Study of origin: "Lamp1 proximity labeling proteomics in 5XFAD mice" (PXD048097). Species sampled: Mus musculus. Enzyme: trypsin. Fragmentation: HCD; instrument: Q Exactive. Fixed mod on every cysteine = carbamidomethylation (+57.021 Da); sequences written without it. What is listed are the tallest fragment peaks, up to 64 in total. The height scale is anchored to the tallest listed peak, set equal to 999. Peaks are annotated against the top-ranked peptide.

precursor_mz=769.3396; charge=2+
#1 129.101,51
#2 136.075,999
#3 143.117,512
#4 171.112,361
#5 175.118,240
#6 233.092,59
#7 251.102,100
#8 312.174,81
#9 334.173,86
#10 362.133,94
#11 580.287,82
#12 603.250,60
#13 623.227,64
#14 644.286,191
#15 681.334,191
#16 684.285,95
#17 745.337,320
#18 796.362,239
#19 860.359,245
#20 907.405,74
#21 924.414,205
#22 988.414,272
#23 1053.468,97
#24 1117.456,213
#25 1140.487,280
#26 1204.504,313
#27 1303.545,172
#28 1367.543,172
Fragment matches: y1 +R (175.118) | y2 +H (312.174) | y5 +GQM(ox) (644.286) | y6 +T (745.337) | y7 +D (860.359) | y8 +Q (988.414) | y9 +E (1117.456) | y10 +S (1204.504) | y11 +Y (1367.543) | y11++ (684.285) | b2 +AV (171.112) | b3 +Y (334.173) | y5-CH4SO (580.287) | y6-CH4SO (681.334) | y7-CH4SO (796.362) | y8-CH4SO (924.414) | y9-CH4SO (1053.468) | y10-CH4SO (1140.487) | a2 (143.117) | int YS-H2O (233.092) | int YS (251.102) | Y immonium (136.075)
Possible peptides: {"AVYSEQDTGQM(ox)HR": "firm"}
Calculated monoisotopic mass: 1536.6627 Da | Error: +1.3 ppm | Specificity: one end was not made by the enzyme